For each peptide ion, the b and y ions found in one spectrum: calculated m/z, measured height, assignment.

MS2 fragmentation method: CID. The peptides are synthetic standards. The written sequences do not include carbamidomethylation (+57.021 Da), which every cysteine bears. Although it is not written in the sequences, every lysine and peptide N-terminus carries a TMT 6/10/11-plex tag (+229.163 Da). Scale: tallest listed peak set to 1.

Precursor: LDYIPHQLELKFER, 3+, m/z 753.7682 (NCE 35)
304.162 <0.02> y2, 343.254 <0.13> b1, 404.748 <0.01> y4++, 451.230 <0.06> y3, 458.281 <0.45> b2, 461.290 <0.19> y5++, 484.774 <0.10> b6++, 525.811 <0.03> y6++, 548.803 <0.20> b7++, 582.353 <0.03> y7++
605.345 <0.09> b8++, 621.345 <0.30> b3, 646.382 <0.14> y8++, 669.866 <0.11> b9++, 714.912 <0.16> y9++, 726.408 <0.23> b10++, 734.429 <1.00> b4, 763.438 <0.67> y10++, 808.488 <0.05> y4, 819.980 <0.09> y11++
831.481 <0.04> b5, 901.512 <0.28> y12++, 905.037 <0.07> b11++, 921.572 <0.08> y5, 959.025 <0.28> y13++, 968.540 <0.09> b6, 978.572 <0.03> b12++, 1043.093 <0.43> b13++, 1050.615 <0.29> y6, 1096.599 <0.02> b7
1163.699 <0.31> y7, 1209.683 <0.02> b8, 1291.757 <0.07> y8, 1338.725 <0.05> b9, 1428.816 <0.02> y9, 1525.869 <0.08> y10

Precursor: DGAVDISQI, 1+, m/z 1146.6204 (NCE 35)
345.197 <0.04> b1, 402.219 <0.04> b2, 473.256 <0.12> b3, 572.324 <0.13> b4, 687.351 <1.00> b5, 800.435 <0.40> b6, 802.430 <0.03> y8, 887.467 <0.22> b7, 1015.526 <0.33> b8

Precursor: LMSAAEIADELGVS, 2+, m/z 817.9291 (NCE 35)
619.293 <0.20> y6, 690.330 <0.40> y7, 703.401 <0.40> b5, 803.415 <0.40> y8, 832.444 <0.60> b6, 945.528 <1.00> b7, 1016.565 <0.80> b8, 1131.592 <0.20> b9, 1260.634 <0.40> b10, 1373.718 <0.20> b11

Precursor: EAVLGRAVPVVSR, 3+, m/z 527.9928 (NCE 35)
175.119 <0.16> y1, 230.648 <0.09> y4++, 262.151 <0.03> y2, 279.174 <0.10> y5++, 359.213 <0.13> b1, 361.219 <0.09> y3, 428.266 <0.70> b6++, 430.250 <0.29> b2, 442.277 <0.05> y8++, 460.288 <0.08> y4
463.785 <0.19> b7++, 470.788 <0.08> y9++, 513.319 <0.54> b8++, 529.318 <0.05> b3, 557.341 <1.00> y5, 561.845 <0.18> b9++, 576.864 <0.10> y11++, 611.379 <0.97> b10++, 612.383 <0.38> y12++, 642.402 <0.25> b4
656.409 <0.20> y6, 660.914 <0.62> b11++, 699.424 <0.12> b5, 704.430 <0.51> b12++, 727.446 <0.45> y7, 1025.630 <0.05> b8, 1221.752 <0.02> b10

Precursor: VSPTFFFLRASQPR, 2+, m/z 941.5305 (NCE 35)
272.172 <0.06> y2, 329.239 <0.55> b1, 400.230 <0.10> y3, 416.271 <0.65> b2, 487.262 <0.13> y4, 487.780 <0.06> y8++, 558.299 <0.55> y5, 561.314 <0.03> y9++, 614.371 <0.13> b4, 634.849 <0.03> y10++
662.884 <0.10> b9++, 685.372 <0.06> y11++, 698.403 <0.06> b10++, 714.401 <0.16> y6, 733.899 <0.35> y12++, 741.919 <0.10> b11++, 761.440 <0.29> b5, 777.415 <0.58> y13++, 805.948 <1.00> b12++, 827.485 <0.10> y7
854.475 <0.77> b13++, 974.553 <0.10> y8, 1055.576 <0.39> b7, 1121.621 <0.10> y9, 1168.660 <0.16> b8, 1268.690 <0.06> y10, 1324.761 <0.23> b9, 1395.799 <0.06> b10, 1466.790 <0.35> y12, 1482.831 <0.16> b11
1553.822 <0.39> y13, 1610.889 <0.48> b12, 1707.942 <0.52> b13

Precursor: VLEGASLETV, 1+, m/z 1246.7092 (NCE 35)
442.323 <0.09> b2, 571.365 <0.25> b3, 628.387 <0.14> b4, 699.424 <0.28> b5, 786.456 <0.34> b6, 899.540 <0.28> b7, 918.478 <0.03> y9, 1028.583 <1.00> b8, 1129.630 <0.56> b9

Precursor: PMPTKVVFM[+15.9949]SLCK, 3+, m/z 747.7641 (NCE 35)
376.276 <0.50> y1, 536.306 <0.50> y2, 556.849 <0.50> b6++, 606.383 <1.00> b7++, 649.390 <0.25> y3, 679.917 <0.75> b8++, 736.422 <0.50> y4, 796.951 <0.25> b10++, 853.493 <0.25> b11++, 892.514 <0.50> y11++

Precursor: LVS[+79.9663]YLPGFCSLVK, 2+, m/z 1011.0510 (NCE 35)
343.254 <0.05> b1, 376.276 <0.10> y1, 442.323 <0.12> b2, 475.344 <0.04> y2, 568.820 <0.02> y8++, 588.428 <0.02> y3, 609.321 <0.06> b3, 625.362 <0.08> y9++, 675.460 <0.08> y4, 706.894 <0.04> y10++
772.384 <0.01> b4, 835.491 <0.06> y5, 885.468 <0.41> b5, 982.559 <0.06> y6, 1039.543 <0.05> b7, 1136.634 <1.00> y8, 1186.611 <0.03> b8, 1249.718 <0.13> y9, 1412.781 <0.13> y10, 1579.779 <0.03> y11
1645.826 <0.05> b12

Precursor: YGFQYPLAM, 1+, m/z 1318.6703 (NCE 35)
393.234 <0.02> b1, 431.232 <0.01> y4, 450.255 <0.03> b2, 594.296 <0.02> y5, 597.323 <0.14> b3, 725.382 <0.60> b4, 888.445 <1.00> b5, 985.498 <0.05> b6, 1098.582 <0.35> b7, 1169.619 <0.68> b8

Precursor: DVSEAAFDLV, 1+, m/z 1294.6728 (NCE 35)
444.266 <0.14> b2, 531.298 <0.12> b3, 660.340 <0.44> b4, 731.377 <0.64> b5, 802.414 <0.71> b6, 949.483 <0.34> b7, 950.483 <0.81> y9, 1064.510 <1.00> b8, 1177.594 <0.23> b9

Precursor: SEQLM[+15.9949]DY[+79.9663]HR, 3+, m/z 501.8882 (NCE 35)
175.119 <0.30> y1, 278.107 <0.24> y3++, 312.178 <0.15> y2, 317.202 <0.07> b1, 335.621 <0.11> y4++, 409.139 <0.62> y5++, 446.245 <0.28> b2, 465.681 <0.67> y6++, 529.710 <0.05> y7++, 555.208 <0.19> y3
574.303 <1.00> b3, 594.231 <0.04> y8++, 665.273 <0.15> b8++, 670.234 <0.69> y4, 687.387 <0.66> b4, 817.270 <0.34> y5, 834.423 <0.06> b5, 930.354 <0.02> y6, 949.450 <0.04> b6